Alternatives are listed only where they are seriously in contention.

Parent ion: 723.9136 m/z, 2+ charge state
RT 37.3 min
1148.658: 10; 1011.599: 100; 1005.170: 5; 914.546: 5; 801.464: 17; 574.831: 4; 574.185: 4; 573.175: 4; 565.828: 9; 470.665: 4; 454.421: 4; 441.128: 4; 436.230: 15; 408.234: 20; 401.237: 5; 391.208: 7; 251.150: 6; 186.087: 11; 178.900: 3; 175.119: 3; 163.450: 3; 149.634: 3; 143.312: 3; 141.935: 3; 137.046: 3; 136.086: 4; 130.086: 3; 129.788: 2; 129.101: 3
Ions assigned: 175.119 (y1 +R) | 801.464 (y7) | 401.237 (y7++) | 914.546 (y8 +L) | 1011.599 (y9 +P) | 1148.658 (y10 +H) | 574.831 (y10++) | 186.087 (b2 +AN) | 436.230 (b4 +IH) | 565.828 (y10-H2O++) | 408.234 (a4) | 251.150 (internal IH)
Peptide candidates:
  ANIHPLPVLVSMR (confidence 99%)
Modified residues: none
Calculated mass: 1445.8177 Da
Cleavages seen: 6 of 12
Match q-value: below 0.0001
Protein match: DNA mismatch repair protein MutS domain protein (Fjoh_2709, A5FGE2)
Residues: 453-465
Organism: Flavobacterium johnsoniae

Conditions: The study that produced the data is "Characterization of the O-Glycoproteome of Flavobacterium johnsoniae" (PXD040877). In terms of species, the sample is from Flavobacterium johnsoniae UW101. Cells fractionated into membrane, soluble and culture fluid; SDS-PAGE, 12 gel bands excised, in-gel trypsin digestion; label-free LC-MS/MS on Orbitrap Fusion Lumos. Recorded for this sample: strain: UW101; extract: SDS-PAGE gel bands, trypsin digest. Digested with trypsin. Instrument of acquisition: Orbitrap Fusion Lumos.